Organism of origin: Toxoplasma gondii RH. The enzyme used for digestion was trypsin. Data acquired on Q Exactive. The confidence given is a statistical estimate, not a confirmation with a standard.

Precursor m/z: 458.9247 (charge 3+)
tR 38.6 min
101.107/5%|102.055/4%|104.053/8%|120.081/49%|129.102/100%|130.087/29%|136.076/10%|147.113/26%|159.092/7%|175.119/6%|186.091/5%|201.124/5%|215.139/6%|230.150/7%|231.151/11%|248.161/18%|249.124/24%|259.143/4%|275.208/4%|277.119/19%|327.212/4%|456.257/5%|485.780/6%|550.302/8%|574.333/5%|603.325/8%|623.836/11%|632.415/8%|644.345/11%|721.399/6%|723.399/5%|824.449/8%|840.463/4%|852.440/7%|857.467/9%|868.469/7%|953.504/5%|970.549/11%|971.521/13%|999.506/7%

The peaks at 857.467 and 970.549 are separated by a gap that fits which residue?
The two peaks differ by 113.082; this matches leucine or isoleucine (L/I), residue mass 113.084.

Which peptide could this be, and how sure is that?
KFELGRPPAMTK
Certainty: 0.99

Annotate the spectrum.
m/z 101.11: a1
m/z 102.06: E immonium
m/z 104.05: M immonium
m/z 120.08: F immonium
m/z 129.10: y1-18
m/z 130.09: y1-17
m/z 147.11: y1
m/z 230.15: y2-18
m/z 248.16: y2
m/z 249.12: FE-28 internal
m/z 259.14: b2-17
m/z 277.12: FE internal
m/z 327.21: LGR internal
m/z 456.26: ELGR internal
m/z 485.78: y9^2
m/z 550.30: y10^2
m/z 623.84: y11^2
m/z 644.35: y6
m/z 857.47: y8
m/z 970.55: y9

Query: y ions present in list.
y1, y2, y6, y8, y9, y10 and y11.

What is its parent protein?
40S ribosomal protein S8 (BN1205_006420, B6KGK3), residues 26 to 37.

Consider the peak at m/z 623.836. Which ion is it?
m/z 623.836 is assigned as y11^2, that is, the last 11 residues (FELGRPPAMTK), charge 2+.